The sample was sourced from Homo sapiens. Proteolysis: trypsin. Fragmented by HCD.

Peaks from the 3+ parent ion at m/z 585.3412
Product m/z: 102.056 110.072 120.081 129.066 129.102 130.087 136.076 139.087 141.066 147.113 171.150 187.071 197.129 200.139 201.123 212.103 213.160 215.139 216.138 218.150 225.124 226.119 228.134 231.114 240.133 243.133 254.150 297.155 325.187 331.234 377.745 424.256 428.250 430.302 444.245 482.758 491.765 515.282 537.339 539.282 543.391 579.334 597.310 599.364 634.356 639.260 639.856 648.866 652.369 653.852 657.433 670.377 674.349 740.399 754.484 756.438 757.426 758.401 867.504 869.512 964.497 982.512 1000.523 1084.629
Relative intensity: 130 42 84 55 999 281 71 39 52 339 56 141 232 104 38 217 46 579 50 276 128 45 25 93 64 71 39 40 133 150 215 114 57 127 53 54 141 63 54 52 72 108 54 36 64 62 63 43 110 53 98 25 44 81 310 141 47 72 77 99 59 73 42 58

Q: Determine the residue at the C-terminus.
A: K (lysine).

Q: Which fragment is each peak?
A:
102.06,a_1
129.10,y_1-H2O
130.09,y_1-NH3
147.11,y_1
187.07,internal GE
200.14,y_2-H2O
201.12,y_2-NH3
212.10,internal PN
213.16,internal IV
215.14,a_2
218.15,y_2
225.12,b_2-H2O
228.13,internal NI
243.13,b_2
325.19,internal PNI
331.23,y_3
377.75,y_7(2+)
424.26,internal PNIV
428.25,internal LGEK
430.30,y_4
444.25,internal LSKD
491.77,b_9-H2O(2+)
537.34,internal PNIVI
539.28,b_5-H2O
543.39,y_5
579.33,precursor-H2O(3+)
597.31,b_11-H2O(2+)
599.36,y_11(2+)
652.37,b_6-H2O
653.85,b_12-H2O(2+)
657.43,y_6
670.38,b_6
754.48,y_7
756.44,y_14(2+)
867.50,b_8-H2O
869.51,y_8
982.51,b_9-H2O
1000.52,b_9
1084.63,y_10

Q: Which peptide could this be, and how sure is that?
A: ELGEKLSKDPNIVIAK - almost certain

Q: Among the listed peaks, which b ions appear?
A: b2, b6 and b9.

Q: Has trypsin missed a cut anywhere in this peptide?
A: 2, located after K5 and K8.

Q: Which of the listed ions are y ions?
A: y1, y2, y3, y4, y5, y6, y7, y8, y10, y11 and y14.